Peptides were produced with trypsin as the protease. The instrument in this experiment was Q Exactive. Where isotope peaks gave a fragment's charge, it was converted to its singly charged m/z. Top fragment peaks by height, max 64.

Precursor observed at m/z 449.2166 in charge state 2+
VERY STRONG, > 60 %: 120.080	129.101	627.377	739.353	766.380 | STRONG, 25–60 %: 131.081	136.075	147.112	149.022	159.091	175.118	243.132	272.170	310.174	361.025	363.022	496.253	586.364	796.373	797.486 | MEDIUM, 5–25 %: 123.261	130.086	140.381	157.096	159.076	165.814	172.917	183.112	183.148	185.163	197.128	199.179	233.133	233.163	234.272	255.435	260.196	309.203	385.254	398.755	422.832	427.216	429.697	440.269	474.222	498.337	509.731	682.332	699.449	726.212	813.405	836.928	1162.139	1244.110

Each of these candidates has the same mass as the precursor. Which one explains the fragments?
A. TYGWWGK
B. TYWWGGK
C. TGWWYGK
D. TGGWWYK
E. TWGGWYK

Result: D, TGGWWYK.

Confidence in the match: firm
Interpreted peaks:
ion	m/z
y1	147.112
y2	310.174
y3	496.253
y4	682.332
y5	739.353
y6	796.373
b2	159.076
y1-H2O	129.101
y1-NH3	130.086
a2	131.081
imm(Y)	136.075
imm(W)	159.091